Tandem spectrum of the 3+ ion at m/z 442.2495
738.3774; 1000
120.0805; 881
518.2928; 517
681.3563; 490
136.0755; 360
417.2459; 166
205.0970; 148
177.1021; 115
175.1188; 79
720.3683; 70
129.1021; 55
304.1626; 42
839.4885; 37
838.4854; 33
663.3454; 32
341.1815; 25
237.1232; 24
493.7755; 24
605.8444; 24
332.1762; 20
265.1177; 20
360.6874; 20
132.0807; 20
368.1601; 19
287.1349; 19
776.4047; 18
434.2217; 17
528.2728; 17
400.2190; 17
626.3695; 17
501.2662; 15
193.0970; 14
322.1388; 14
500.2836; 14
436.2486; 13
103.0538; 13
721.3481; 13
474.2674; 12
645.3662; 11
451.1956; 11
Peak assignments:
175.1188	y_1 +R
645.3662	y_5
776.4047	y_6 +M
493.7755	y_8^2 +PL
663.3454	b_6-NH3
Interpretation: QPIPLMENVKR
ID confidence: 0.90
Calculated monoisotopic mass: 1323.7333 Da
Error: -5.0 ppm
Matched intensity: 4%
Bond coverage: 4 of 10
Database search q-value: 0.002
Source protein: Aminoglycoside phosphotransferase domain-containing protein (Amuc_0030, B2UL88)
Protein positions: 57-67
Organism: Akkermansia muciniphila
Neutral mass: 1323.727 Da
Order taken from the database: Q1-I3, P4-L5, E7-K10
Likely co-fragmented peptide: FGYTLER [z=2] - b_2 205.0970, y_2 304.1626, b_3 368.1601, y_3 417.2459, y_4 518.2928, y_5 681.3563, y_6 738.3774

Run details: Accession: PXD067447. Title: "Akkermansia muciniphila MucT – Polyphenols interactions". The sample material stems from Akkermansia muciniphila ATCC BAA-835. Recorded for this sample: strain: MucT (ATCC BAA-835); material: cells; medium: basal medium; treatment: vehicle control; time: 21 h. The sample was digested using trypsin. The mass spectrometer used was Orbitrap Exploris 480, with HCD as the fragmentation method.